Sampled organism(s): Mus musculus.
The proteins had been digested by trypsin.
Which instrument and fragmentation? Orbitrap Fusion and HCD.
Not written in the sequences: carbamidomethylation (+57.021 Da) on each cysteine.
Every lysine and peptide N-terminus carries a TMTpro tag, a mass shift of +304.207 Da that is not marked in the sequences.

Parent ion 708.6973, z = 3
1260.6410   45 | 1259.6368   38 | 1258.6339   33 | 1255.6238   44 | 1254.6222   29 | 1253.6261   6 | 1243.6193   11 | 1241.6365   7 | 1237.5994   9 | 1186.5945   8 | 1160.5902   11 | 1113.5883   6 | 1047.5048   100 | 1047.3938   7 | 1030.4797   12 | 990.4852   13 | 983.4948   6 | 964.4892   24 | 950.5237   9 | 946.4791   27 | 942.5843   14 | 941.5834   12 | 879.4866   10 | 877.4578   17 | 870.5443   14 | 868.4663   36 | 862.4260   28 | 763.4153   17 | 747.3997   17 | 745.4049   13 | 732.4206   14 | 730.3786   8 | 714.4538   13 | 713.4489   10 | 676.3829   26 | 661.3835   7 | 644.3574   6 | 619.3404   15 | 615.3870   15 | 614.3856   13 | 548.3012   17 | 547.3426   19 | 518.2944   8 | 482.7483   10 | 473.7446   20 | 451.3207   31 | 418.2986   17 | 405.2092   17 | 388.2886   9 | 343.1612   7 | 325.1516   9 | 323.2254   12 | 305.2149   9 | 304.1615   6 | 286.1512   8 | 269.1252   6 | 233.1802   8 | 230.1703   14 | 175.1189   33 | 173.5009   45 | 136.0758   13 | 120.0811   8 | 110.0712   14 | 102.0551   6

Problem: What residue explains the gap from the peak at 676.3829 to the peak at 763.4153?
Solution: The separation is 87.0324, consistent with serine (S) at residue mass 87.0320.

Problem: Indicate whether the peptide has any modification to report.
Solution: The answer is no.

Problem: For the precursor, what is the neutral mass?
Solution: With 1.00728 as the proton mass, (m/z − 1.00728) × 3 = 2123.070 Da.

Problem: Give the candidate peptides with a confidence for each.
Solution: LEESNSIGQDQTLTER
Probability: 99%
Alternatives: none close

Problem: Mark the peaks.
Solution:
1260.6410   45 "unassigned" | 1259.6368   38 "unassigned" | 1258.6339   33 "unassigned" | 1255.6238   44 "unassigned" | 1254.6222   29 "unassigned" | 1253.6261   6 "unassigned" | 1243.6193   11 "unassigned" | 1241.6365   7 "unassigned" | 1237.5994   9 "unassigned" | 1186.5945   8 "unassigned" | 1160.5902   11 "y10" | 1113.5883   6 "unassigned" | 1047.5048   100 "y9" | 1047.3938   7 "unassigned" | 1030.4797   12 "y9-NH3" | 990.4852   13 "y8" | 983.4948   6 "unassigned" | 964.4892   24 "b6" | 950.5237   9 "unassigned" | 946.4791   27 "b6-H2O" | 942.5843   14 "unassigned" | 941.5834   12 "unassigned" | 879.4866   10 "unassigned" | 877.4578   17 "b5" | 870.5443   14 "unassigned" | 868.4663   36 "unassigned" | 862.4260   28 "y7" | 763.4153   17 "b4" | 747.3997   17 "y6" | 745.4049   13 "b4-H2O" | 732.4206   14 "unassigned" | 730.3786   8 "y6-NH3" | 714.4538   13 "unassigned" | 713.4489   10 "unassigned" | 676.3829   26 "b3" | 661.3835   7 "unassigned" | 644.3574   6 "unassigned" | 619.3404   15 "y5" | 615.3870   15 "unassigned" | 614.3856   13 "unassigned" | 548.3012   17 "unassigned" | 547.3426   19 "b2" | 518.2944   8 "y4" | 482.7483   10 "unassigned" | 473.7446   20 "unassigned" | 451.3207   31 "unassigned" | 418.2986   17 "b1" | 405.2092   17 "y3" | 388.2886   9 "unassigned" | 343.1612   7 "unassigned" | 325.1516   9 "unassigned" | 323.2254   12 "unassigned" | 305.2149   9 "cleaved tag" | 304.1615   6 "y2" | 286.1512   8 "y2-H2O" | 269.1252   6 "unassigned" | 233.1802   8 "unassigned" | 230.1703   14 "unassigned" | 175.1189   33 "y1" | 173.5009   45 "unassigned" | 136.0758   13 "unassigned" | 120.0811   8 "unassigned" | 110.0712   14 "unassigned" | 102.0551   6 "imm E"

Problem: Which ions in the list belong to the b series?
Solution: b1, b2, b3, b4, b5 and b6.

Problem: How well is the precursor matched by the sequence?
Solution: Compared with the calculated m/z (708.6962), the error amounts to +1.6 ppm.